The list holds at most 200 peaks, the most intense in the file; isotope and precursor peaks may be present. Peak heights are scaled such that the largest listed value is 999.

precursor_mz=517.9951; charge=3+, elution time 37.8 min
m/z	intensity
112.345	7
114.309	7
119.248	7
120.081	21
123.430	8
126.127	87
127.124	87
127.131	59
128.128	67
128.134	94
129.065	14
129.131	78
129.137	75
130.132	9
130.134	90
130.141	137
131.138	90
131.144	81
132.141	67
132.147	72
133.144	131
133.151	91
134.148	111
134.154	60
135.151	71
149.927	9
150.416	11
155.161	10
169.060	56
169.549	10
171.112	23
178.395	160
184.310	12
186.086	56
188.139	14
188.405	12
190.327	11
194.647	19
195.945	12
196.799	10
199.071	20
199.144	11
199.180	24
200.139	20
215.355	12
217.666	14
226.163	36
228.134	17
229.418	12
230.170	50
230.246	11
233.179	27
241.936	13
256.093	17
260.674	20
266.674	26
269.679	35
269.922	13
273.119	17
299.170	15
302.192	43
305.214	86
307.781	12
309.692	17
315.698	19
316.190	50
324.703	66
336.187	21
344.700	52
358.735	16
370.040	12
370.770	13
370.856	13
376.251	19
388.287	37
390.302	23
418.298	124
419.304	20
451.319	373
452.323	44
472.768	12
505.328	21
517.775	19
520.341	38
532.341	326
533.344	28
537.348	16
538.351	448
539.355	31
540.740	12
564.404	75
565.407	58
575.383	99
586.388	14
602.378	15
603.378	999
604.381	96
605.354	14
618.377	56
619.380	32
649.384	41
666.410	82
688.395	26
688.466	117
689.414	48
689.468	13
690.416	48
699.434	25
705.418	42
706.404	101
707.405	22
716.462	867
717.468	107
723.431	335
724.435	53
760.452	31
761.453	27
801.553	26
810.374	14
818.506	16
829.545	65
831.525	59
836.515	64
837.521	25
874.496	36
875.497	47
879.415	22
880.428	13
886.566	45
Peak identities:
y1 +K[TMTpro]	451.319
y1^2+	226.163
y2 +S	538.351
y2^2+	269.679
y3 +Q	666.410
y4 +G	723.431
y5 +I	836.515
b1 +[TMTpro]-L	418.298
b2 +N	532.341
b3 +A	603.378
b4 +L	716.462
b5 +I	829.545
b6 +G	886.566
y2-18	520.341
y2-18^2+	260.674
y3-17	649.384
y3-18^2+	324.703
y4-18	705.418
y4-17	706.404
y5-18	818.506
b4-17	699.434
a1	390.302
a3	575.383
a4	688.466
a5	801.553
IG internal	171.112
NA internal	186.086
GQS internal	273.119
NAL internal	299.170
whole tag	305.214
reporter	126.127
reporter	127.124
reporter	127.131
reporter	128.128
reporter	128.134
reporter	129.131
reporter	129.137
reporter	130.132
reporter	130.134
reporter	130.141
reporter	131.138
reporter	131.144
reporter	132.141
reporter	132.147
reporter	133.144
reporter	133.151
reporter	134.148
reporter	134.154
reporter	135.151
b1 isotope	419.304
y1 isotope	452.323
b2 isotope	533.344
y2 isotope	539.355
b3 isotope	604.381
a4 isotope	689.468
y4-17 isotope	707.405
b4 isotope	717.468
y4 isotope	724.435
y5 isotope	837.521
Interpretation: [TMTpro]-LNALIGQSK[TMTpro]
Confidence: confident, 99%
Not ruled out: none found
Modified residues: a TMTpro tag on the N-terminus and a TMTpro tag on K9
Molecular formula: C57[13C]14H124N14[15N]4O19
Theoretical neutral mass: 1550.9641 Da
Intensity explained: 79%
Bond coverage: 8 of 8
From protein: Bud site selection protein 22 (BUD22, Q04347)
Species: Saccharomyces cerevisiae

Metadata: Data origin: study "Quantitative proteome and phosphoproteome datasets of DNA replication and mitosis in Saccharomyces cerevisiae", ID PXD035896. This one is from Saccharomyces cerevisiae. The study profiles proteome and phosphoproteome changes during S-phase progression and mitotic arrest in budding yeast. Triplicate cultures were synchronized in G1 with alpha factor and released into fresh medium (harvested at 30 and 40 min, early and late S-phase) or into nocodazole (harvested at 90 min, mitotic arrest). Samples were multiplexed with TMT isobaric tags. Sample conditions: strain: W303; material: cells; genotype: wild type; medium: YEPD (yeast extract, peptone, glucose); method: TMT isobaric labelling. Protease: trypsin. Fragmentation was done with HCD.